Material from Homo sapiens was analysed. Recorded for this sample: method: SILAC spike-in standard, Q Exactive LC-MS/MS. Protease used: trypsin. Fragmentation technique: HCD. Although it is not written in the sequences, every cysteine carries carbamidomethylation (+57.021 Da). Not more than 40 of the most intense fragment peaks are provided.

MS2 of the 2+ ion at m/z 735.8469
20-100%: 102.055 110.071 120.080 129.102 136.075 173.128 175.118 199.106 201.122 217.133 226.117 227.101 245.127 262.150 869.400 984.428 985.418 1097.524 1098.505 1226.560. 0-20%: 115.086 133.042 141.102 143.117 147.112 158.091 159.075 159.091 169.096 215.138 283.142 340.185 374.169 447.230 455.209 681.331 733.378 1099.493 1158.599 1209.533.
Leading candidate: FPQ(deam)LDSTSFANSR
Conf.: 99%
Theoretical neutral mass: 1469.6787 Da; Intensity explained: 51%; Bonds covered: 8 of 12; Protein: Fatty acid synthase (FASN, P49327); Precursor neutral mass: 1469.679 Da
Matched peaks:
120.080,immonium F
158.091,y1-NH3
175.118,y1
199.106,internal-PQ(deam)-CO
217.133,a2
227.101,internal-PQ(deam)
245.127,b2
262.150,y2
340.185,internal-PQ(deam)L
374.169,b3
447.230,y4
455.209,internal-PQ(deam)LD
681.331,y6
869.400,y8
984.428,y9
1097.524,y10
1209.533,b11
1226.560,y11